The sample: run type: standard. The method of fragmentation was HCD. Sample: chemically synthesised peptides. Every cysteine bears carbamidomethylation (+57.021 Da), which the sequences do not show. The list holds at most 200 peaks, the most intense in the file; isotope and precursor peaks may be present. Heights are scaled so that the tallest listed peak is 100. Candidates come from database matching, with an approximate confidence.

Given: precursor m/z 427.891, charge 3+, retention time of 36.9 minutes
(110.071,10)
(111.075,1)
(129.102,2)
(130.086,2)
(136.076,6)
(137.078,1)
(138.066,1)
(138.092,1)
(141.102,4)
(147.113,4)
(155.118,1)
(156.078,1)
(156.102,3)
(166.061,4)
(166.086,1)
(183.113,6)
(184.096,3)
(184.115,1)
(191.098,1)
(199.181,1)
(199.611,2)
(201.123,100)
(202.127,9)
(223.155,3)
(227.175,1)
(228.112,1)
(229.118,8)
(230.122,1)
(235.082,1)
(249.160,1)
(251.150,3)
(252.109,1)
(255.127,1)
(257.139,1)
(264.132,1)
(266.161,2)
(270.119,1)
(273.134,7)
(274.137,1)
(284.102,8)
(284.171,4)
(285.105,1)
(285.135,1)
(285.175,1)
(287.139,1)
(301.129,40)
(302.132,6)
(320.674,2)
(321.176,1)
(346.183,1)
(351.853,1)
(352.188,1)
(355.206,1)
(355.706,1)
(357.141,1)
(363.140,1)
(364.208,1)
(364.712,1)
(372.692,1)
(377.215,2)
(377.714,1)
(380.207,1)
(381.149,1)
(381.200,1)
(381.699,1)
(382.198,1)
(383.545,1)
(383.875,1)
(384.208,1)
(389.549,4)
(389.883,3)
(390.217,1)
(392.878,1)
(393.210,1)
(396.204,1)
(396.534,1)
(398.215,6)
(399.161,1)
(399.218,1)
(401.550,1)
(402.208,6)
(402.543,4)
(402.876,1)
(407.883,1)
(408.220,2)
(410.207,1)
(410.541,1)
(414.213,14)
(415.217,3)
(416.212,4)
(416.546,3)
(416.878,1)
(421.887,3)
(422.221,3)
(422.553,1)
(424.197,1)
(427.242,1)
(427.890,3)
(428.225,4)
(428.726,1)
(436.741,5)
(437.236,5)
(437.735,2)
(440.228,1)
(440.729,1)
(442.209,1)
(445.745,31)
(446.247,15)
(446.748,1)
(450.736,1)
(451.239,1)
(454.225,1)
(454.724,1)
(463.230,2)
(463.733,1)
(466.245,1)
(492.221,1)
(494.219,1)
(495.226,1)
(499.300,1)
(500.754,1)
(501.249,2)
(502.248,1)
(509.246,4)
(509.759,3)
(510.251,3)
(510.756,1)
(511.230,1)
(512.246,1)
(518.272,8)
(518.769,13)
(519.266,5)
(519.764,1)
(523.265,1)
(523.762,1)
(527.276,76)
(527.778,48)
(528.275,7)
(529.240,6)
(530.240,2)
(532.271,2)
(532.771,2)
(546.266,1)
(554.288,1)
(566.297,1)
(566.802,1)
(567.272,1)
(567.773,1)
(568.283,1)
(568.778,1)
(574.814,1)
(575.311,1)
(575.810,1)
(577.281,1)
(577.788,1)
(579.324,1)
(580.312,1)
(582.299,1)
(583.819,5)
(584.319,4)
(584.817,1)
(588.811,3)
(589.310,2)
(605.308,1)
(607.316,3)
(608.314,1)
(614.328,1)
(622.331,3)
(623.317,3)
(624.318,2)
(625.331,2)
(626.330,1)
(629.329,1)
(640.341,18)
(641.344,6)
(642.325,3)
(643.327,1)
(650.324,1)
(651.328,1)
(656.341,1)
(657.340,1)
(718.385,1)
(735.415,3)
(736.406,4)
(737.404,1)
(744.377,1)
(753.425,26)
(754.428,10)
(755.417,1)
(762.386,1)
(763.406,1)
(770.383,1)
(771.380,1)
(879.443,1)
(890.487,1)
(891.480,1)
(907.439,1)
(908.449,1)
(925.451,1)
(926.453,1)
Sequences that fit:
* DLYHILENHK, probability 99%
Modifications: none | Formula: C58H88N16O17 | Monoisotopic mass: 1280.6513 Da | Explained intensity: 80% | Backbone bonds with an ion: 9 of 9 | Neutral mass: 1280.651 Da | Residues the ladder does not order: none
Annotation:
Imm-H: 110.07
Imm-H+i: 111.08
y1-18: 129.10
y1-17: 130.09
Imm-Y: 136.08
Imm-Y+i: 137.08
y1: 147.11
y3-17^2: 191.10
int(IL-28): 199.18
y3^2: 199.61
a2: 201.12
a2+i: 202.13
int(HI-28): 223.16
int(IL): 227.18
b2: 229.12
b2+i: 230.12
int(HI): 251.15
int(NH): 252.11
y4-18^2: 255.13
y4^2: 264.13
y2-18: 266.16
int(YH-28): 273.13
int(YH-28)+i: 274.14
y2: 284.17
y2+i: 285.18
int(YH): 301.13
int(YH)+i: 302.13
y5^2: 320.67
y5^2+i: 321.18
y8^3: 351.85
y8^3+i: 352.19
int(ENH-18): 363.14
y6^2: 377.22
y6^2+i: 377.71
y3-18: 380.21
int(ENH): 381.15
y9^3: 389.55
y9^3+i: 389.88
y9^3+2i: 390.22
y3: 398.22
y3+i: 399.22
int(LYH): 414.21
int(LYH)+i: 415.22
precursor-18^3: 421.89
precursor-18^3+i: 422.22
precursor-18^3+2i: 422.55
precursor^3: 427.89
precursor^3+i: 428.23
y7-18^2: 436.74
y7-17^2: 437.24
y7-17^2+i: 437.74
y7^2: 445.75
y7^2+i: 446.25
y7^2+2i: 446.75
a4: 501.25
a4+i: 502.25
y4-18: 509.25
b4-18: 511.23
y8-18^2: 518.27
y8-17^2: 518.77
y8-17^2+i: 519.27
y8-17^2+2i: 519.76
y8^2: 527.28
y8^2+i: 527.78
y8^2+2i: 528.28
b4: 529.24
b4+i: 530.24
b9^2: 568.28
y9-18^2: 574.81
y9-17^2: 575.31
y9-17^2+i: 575.81
y9^2: 583.82
y9^2+i: 584.32
y9^2+2i: 584.82
a5: 614.33
y5-18: 622.33
y5-17: 623.32
y5-17+i: 624.32
y5: 640.34
y5+i: 641.34
b5: 642.33
b5+i: 643.33
y6-18: 735.42
y6: 753.43
y6+i: 754.43
y7: 890.49